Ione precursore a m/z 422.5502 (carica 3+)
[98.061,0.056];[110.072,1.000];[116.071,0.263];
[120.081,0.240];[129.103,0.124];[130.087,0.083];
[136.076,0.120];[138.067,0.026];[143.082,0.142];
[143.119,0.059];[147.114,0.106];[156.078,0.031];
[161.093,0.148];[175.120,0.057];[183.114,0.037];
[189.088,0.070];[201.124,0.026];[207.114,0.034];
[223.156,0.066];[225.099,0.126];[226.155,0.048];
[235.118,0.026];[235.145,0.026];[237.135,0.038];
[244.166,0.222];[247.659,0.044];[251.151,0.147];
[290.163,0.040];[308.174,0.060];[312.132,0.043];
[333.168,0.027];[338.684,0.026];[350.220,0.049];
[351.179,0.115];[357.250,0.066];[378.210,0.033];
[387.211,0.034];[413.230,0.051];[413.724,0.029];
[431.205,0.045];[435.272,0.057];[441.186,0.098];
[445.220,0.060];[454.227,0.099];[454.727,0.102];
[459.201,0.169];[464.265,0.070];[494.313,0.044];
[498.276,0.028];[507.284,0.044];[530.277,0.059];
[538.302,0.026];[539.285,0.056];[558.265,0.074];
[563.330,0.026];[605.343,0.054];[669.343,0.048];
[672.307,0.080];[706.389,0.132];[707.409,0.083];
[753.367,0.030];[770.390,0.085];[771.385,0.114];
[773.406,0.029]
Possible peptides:
1. STGLHTSM[+15.9949]LFR: 0.99
Elemental formula: C54H88N16O17S
Precursor mass error: +4.2 ppm
Bonds covered: 6 of 10
Observed mass: 1264.629 Da
Order not shown by the fragments: S1-T2, G3-L4, S7-M8, L9-F10
Peak assignments:
[98.061,0.056] unassigned;[110.072,1.000] imm(H);[116.071,0.263] unassigned;
[120.081,0.240] imm(F);[129.103,0.124] unassigned;[130.087,0.083] unassigned;
[136.076,0.120] unassigned;[138.067,0.026] unassigned;[143.082,0.142] unassigned;
[143.119,0.059] unassigned;[147.114,0.106] unassigned;[156.078,0.031] unassigned;
[161.093,0.148] a2+;[175.120,0.057] y1+;[183.114,0.037] unassigned;
[189.088,0.070] b2+;[201.124,0.026] unassigned;[207.114,0.034] unassigned;
[223.156,0.066] unassigned;[225.099,0.126] unassigned;[226.155,0.048] unassigned;
[235.118,0.026] unassigned;[235.145,0.026] unassigned;[237.135,0.038] unassigned;
[244.166,0.222] unassigned;[247.659,0.044] unassigned;[251.151,0.147] unassigned;
[290.163,0.040] unassigned;[308.174,0.060] int(GLH);[312.132,0.043] unassigned;
[333.168,0.027] unassigned;[338.684,0.026] unassigned;[350.220,0.049] unassigned;
[351.179,0.115] unassigned;[357.250,0.066] unassigned;[378.210,0.033] unassigned;
[387.211,0.034] unassigned;[413.230,0.051] unassigned;[413.724,0.029] unassigned;
[431.205,0.045] unassigned;[435.272,0.057] y3+;[441.186,0.098] unassigned;
[445.220,0.060] y7-H2O++;[454.227,0.099] y7++;[454.727,0.102] y7++ iso1;
[459.201,0.169] unassigned;[464.265,0.070] unassigned;[494.313,0.044] unassigned;
[498.276,0.028] unassigned;[507.284,0.044] y9-CH4SO++;[530.277,0.059] y9-H2O++;
[538.302,0.026] unassigned;[539.285,0.056] y9++;[558.265,0.074] unassigned;
[563.330,0.026] unassigned;[605.343,0.054] y5-CH4SO+;[669.343,0.048] y5+;
[672.307,0.080] unassigned;[706.389,0.132] y6-CH4SO+;[707.409,0.083] unassigned;
[753.367,0.030] y6-NH3+;[770.390,0.085] y6+;[771.385,0.114] unassigned;
[773.406,0.029] unassigned
Looks chimeric with: HSSFVNVHLPK, charge 3, m/z 422.23; its peaks: y1+ 147.114, b2+ 225.099, y2+ 244.166, b3+ 312.132, y3+ 357.250, b4+ 459.201, y4+ 494.313, b7+ 771.385

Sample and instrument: Sample origin: Equus caballus. The sample: material: airway mucus from bronchoalveolar lavage fluid; extract: Alcian Blue precipitated mucus pellet, FASP tryptic digest. The protein sample was treated with trypsin for digestion. Measured on Q Exactive HF (HCD).